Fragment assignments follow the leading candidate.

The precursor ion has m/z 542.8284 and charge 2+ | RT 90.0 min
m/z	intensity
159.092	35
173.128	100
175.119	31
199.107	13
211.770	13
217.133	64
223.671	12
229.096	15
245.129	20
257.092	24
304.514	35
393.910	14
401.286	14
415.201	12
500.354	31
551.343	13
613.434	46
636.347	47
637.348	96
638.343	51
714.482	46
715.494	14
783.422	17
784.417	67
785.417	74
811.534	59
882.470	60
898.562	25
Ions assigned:
y1 +R: 175.119
y3 +LL: 401.286
y4 +V: 500.354
y5 +L: 613.434
y6 +T: 714.482
y7 +P: 811.534
y8 +S: 898.562
imm(W): 159.092
Top candidate: WSPTLVLLR [almost certain, 99%]
Molecular formula: C52H85N13O12; Theoretical neutral mass: 1083.6441 Da; Intensity explained: 28%; Backbone bonds with an ion: 7 of 8; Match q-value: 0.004

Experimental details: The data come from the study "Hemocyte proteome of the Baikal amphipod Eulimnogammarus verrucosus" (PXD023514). Experimental condition: organism: Eulimnogammarus verrucosus; material: hemocytes. Protein cleavage by trypsin. Note that the instrument was Q Exactive.